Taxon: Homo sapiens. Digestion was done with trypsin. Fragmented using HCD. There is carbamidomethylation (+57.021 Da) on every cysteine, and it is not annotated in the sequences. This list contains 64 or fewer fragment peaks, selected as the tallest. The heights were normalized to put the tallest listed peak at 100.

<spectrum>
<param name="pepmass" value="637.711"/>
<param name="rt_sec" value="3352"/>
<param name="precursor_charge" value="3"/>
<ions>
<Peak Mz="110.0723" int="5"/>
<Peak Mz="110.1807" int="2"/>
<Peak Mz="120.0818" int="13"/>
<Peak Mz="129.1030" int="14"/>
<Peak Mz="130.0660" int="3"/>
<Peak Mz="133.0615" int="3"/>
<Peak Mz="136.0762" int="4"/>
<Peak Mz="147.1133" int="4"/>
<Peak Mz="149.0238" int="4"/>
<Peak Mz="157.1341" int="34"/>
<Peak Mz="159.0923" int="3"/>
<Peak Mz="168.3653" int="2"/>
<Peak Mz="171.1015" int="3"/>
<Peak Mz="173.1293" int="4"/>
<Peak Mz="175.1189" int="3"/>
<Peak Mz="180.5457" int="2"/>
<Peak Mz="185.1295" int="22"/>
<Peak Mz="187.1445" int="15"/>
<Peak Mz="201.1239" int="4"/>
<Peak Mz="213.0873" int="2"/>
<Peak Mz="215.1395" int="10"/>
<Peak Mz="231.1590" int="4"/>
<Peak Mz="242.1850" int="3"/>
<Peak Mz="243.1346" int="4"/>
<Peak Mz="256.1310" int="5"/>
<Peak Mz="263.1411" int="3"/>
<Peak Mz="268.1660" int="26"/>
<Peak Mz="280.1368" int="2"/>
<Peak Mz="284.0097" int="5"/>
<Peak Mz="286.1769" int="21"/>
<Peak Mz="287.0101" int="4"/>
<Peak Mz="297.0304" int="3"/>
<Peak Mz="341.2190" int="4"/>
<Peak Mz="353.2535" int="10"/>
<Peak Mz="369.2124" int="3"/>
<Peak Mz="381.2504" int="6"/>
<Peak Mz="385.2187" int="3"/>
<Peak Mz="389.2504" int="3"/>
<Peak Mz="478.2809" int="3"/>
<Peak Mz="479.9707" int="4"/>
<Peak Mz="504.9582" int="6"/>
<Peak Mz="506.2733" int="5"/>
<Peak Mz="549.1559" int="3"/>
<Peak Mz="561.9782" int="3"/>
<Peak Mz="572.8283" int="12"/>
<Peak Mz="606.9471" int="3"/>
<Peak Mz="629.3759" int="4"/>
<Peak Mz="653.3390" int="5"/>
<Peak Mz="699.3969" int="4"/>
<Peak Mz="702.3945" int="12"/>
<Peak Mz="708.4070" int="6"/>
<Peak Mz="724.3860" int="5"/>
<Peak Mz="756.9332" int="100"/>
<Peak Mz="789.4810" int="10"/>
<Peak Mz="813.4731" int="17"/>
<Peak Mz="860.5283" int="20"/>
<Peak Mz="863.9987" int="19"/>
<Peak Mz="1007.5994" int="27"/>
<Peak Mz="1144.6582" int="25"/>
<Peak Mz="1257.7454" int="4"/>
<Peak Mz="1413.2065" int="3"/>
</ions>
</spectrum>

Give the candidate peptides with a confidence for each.
ALTLPSALHFASSLLLTR
Conf.: confident, 99%
Competing matches: -

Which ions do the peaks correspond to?
y14^2 at 756.9332; a2 at 157.1341; y9 at 1007.5994; b3-H2O at 268.1660; y10 at 1144.6582; b2 at 185.1295; b3 at 286.1769; y8 at 860.5283; y16^2 at 863.9987; y15^2 at 813.4731; internal LT-CO at 187.1445; imm. F at 120.0818; y10^2 at 572.8283; y7 at 789.4810; internal LT at 215.1395; b4-H2O at 381.2504; y13^2 at 708.4070; internal PSALH at 506.2733; internal PSA at 256.1310; internal PSALHF at 653.3390; imm. H at 110.0723; y11^2 at 629.3759; y11 at 1257.7454; y13-H2O^2 at 699.3969; internal SL at 201.1239; internal SL-CO at 173.1293; internal LPSA at 369.2124; y3 at 389.2504; y1 at 175.1189

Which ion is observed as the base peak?
The peak at m/z 756.9332 belongs to y14^2, i.e. the last 14 residues (PSALHFASSLLLTR), charge 2+.